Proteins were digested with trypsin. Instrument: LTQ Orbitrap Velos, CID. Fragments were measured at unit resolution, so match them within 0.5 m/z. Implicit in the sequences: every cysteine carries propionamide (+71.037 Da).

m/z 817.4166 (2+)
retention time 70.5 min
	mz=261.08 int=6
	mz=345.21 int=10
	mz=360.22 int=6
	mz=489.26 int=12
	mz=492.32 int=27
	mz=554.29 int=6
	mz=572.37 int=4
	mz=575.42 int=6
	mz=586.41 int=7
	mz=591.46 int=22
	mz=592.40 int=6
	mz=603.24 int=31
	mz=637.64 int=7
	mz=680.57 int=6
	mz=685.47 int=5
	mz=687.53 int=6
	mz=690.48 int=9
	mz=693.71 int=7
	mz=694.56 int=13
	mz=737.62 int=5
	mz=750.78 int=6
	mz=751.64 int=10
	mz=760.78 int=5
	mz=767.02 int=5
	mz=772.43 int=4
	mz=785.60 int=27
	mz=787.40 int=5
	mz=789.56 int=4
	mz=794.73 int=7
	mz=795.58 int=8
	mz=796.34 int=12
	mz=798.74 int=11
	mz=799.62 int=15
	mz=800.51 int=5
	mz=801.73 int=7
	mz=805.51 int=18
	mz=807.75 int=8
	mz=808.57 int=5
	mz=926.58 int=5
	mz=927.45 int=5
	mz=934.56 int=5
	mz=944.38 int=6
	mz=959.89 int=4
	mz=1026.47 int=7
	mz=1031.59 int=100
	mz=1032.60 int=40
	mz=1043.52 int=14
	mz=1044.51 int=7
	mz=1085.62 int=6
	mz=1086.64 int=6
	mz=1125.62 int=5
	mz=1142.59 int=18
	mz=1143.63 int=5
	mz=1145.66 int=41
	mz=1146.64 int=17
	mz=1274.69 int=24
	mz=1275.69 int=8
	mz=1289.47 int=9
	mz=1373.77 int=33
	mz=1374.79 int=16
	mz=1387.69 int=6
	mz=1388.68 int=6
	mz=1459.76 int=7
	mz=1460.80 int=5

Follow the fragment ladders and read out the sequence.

A precursor at m/z 817.4166 with charge 2+ means a neutral mass of 1632.819 Da.

The y-ion series, read from the C-terminus, with a start of 19.018 (water plus a proton):
y 345.21: +326.19 = maybe Y + Y
y 492.32: +147.11 = F
y 591.46: +99.14 = V
y 690.48: +99.02 = V
y 805.51: +115.03 = D
y 934.56: +129.05 = E
y 1031.59: +97.03 = P
y 1145.66: +114.07 = N
y 1274.69: +129.03 = E
y 1373.77: +99.08 = V
From: last y ion; to: whole peptide (MH+); difference: 260.06 = possibly E + M, or F + L/I, or L/I + M(+15.99), or P + Y

Stepping through the b ions from the N-terminus, beginning from a proton (1.007):
b2 261.08: +260.07 = possibly E + M, or F + L/I, or L/I + M(+15.99), or P + Y
b3 360.22: +99.14 = V
b4 489.26: +129.04 = E
b5 603.24: +113.98 = N
b 944.38: +341.14 = an unassigned stretch
b 1043.52: +99.14 = V
b 1142.59: +99.07 = V
b 1459.76: +317.17 = possibly M + W
Last b ion to whole peptide (MH+, less water): 156.06 = R

Joining the ladders at b 1459.76 and y 345.21: 170.14 = possibly A + V, or G + L/I

Result: [gap 260.07]VENPEDVVF[gap 170.14]R, incomplete where a mass is shown.

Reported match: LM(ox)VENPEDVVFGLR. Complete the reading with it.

The gap of 260.07 is LM(ox), calculated 260.119.
The gap of 170.14 is GL, calculated 170.106.
Its calculated mass is 1632.818 Da, and the precursor gives 1632.819.

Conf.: confident, 99%
Fragment ions: b2 261.08, y3 345.21, b3 360.22, b4 489.26, y4 492.32, a5 575.42, b5-NH3 586.41, y5 591.46, y5 isotope 592.40, b5 603.24, y12++ 687.53, y6 690.48, y7-H2O 787.40, y7 805.51, b8-H2O 926.58, b8-NH3 927.45, y8 934.56, b8 944.38, b9-NH3 1026.47, y9 1031.59, y9 isotope 1032.60, b9 1043.52, b9 isotope 1044.51, b10-NH3 1125.62, b10 1142.59, b10 isotope 1143.63, y10 1145.66, y10 isotope 1146.64, y11 1274.69, y11 isotope 1275.69, y12 1373.77, y12 isotope 1374.79, b13 1459.76, b13 isotope 1460.80